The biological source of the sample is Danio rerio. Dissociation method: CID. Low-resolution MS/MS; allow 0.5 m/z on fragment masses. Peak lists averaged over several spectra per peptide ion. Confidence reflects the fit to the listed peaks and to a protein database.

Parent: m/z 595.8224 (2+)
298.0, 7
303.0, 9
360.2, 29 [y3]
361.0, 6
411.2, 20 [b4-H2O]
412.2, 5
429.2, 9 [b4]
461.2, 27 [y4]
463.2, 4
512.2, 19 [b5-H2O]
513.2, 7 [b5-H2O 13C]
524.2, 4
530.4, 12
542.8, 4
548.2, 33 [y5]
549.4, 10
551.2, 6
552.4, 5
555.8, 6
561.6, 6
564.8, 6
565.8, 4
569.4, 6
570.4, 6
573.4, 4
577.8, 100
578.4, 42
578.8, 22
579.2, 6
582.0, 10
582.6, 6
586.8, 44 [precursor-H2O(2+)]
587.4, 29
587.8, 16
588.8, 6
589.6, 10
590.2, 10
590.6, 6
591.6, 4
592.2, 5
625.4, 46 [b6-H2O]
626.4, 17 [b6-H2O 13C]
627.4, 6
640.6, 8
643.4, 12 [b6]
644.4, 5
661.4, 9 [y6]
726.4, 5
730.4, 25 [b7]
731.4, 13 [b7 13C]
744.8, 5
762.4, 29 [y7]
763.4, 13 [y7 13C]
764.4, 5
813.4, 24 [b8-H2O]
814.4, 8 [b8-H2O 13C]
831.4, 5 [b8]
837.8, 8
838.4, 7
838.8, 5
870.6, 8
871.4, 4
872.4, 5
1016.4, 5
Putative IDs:
1. [Acetyl]-TATITLSTGQR - 99%
Modified residues: acetylation on the N-terminus
Molecular formula: C49H87N15O19
Explained intensity: 46%
From protein: Aldo-keto reductase family 1 member A1-A (akr1a1a, Q6AZW2)
Residues: 2-12
Taxon: Danio rerio
Stretches of unproven order: T1-I4, G9-R11